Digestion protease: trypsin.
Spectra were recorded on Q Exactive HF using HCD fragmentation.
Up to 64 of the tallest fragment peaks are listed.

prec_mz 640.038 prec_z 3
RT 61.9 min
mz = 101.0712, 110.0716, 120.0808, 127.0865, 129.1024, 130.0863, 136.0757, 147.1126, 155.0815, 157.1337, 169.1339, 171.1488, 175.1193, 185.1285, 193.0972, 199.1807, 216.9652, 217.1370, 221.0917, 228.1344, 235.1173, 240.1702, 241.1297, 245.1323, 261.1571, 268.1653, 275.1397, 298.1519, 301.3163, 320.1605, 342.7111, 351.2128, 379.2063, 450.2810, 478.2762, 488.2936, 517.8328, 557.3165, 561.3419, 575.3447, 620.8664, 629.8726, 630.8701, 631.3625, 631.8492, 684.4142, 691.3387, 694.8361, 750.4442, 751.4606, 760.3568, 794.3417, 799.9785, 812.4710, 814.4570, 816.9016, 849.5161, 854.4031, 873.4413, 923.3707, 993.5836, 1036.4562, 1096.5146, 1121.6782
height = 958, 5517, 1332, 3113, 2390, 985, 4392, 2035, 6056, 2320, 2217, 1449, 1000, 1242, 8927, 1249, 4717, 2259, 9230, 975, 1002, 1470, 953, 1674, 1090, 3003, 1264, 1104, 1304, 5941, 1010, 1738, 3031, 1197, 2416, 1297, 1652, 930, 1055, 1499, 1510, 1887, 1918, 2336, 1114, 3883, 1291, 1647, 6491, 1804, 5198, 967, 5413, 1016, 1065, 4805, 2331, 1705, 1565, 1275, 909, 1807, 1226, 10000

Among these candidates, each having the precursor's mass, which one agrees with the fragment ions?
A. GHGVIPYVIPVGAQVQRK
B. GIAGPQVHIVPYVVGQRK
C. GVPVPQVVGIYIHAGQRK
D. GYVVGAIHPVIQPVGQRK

D, sequence GYVVGAIHPVIQPVGQRK. Looking at matched b and y ions, we get 2 for A, 2 for B, 2 for C and 13 for D.

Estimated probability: 99%
Ions assigned: 101.0712 -> imm(Q), 110.0716 -> imm(H), 129.1024 -> y1-H2O, 130.0863 -> y1-NH3, 136.0757 -> imm(Y), 147.1126 -> y1, 157.1337 -> internal AI-CO, 185.1285 -> internal AI, 193.0972 -> a2, 221.0917 -> b2, 228.1344 -> internal VGA, 235.1173 -> internal HP, 320.1605 -> b3, 342.7111 -> y6 2+, 379.2063 -> internal GAIH, 488.2936 -> y4, 561.3419 -> y10 2+, 629.8726 -> y11 2+, 684.4142 -> y6, 750.4442 -> y14 2+, 799.9785 -> y15 2+, 812.4710 -> y7, 849.5161 -> y16 2+, 1121.6782 -> y10